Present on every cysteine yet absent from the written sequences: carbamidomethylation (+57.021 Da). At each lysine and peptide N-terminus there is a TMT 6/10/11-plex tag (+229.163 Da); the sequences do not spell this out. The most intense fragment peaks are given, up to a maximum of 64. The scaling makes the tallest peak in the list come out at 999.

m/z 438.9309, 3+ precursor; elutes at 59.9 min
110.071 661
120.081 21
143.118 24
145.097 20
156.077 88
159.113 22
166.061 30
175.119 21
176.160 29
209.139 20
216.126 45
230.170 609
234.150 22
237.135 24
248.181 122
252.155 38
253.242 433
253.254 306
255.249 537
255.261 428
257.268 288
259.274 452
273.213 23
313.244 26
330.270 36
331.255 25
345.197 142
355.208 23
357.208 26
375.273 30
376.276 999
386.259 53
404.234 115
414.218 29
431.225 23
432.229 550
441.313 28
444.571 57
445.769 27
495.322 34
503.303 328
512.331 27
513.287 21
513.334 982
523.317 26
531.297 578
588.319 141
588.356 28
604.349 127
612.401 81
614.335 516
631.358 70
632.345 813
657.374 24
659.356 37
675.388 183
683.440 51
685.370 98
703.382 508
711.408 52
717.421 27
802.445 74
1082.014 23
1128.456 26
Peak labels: y1+ 376.28, y2+ 513.33, b4+ 632.35, imm. H 110.07, cleaved tag 230.17, b3+ 531.30, b2+ 432.23, b4-H2O+ 614.34, b5+ 703.38, a3+ 503.30, a5+ 675.39, b1+ 345.20, a4+ 604.35, a2+ 404.23, b5-H2O+ 685.37, y3+ 612.40, b6+ 802.45, y4+ 683.44, y2-H2O+ 495.32, b2-H2O+ 414.22, int. VH 237.14, b3-H2O+ 513.29, int. VH-CO 209.14
What it could be:
- DSVTAVHK (0.99)
Mods: only the fixed ones
Monoisotopic mass: 1313.7709 Da
Precursor error: -0.0 ppm
Explained intensity: 67%
Backbone bonds with an ion: 7 of 7
From protein: Isocitrate dehydrogenase [NAD] subunit, mitochondrial (MGAL_10B075138, A0A8B6CIE6)
Residues: 194-201
Organism: Mytilus galloprovincialis
Residues whose order the peaks leave open: none

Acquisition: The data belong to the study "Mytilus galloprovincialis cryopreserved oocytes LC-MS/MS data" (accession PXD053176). Sample organism: Mytilus galloprovincialis. Recorded for this sample: material: oocytes; multiplexed conditions: seawater control, DMSO 1.5 M, ethylene glycol 1.5 M, each cryoprotectant with flash freezing or monitored slow freezing; fraction: 4. Peptides were produced with trypsin as the protease. Source instrument: LTQ Orbitrap Elite.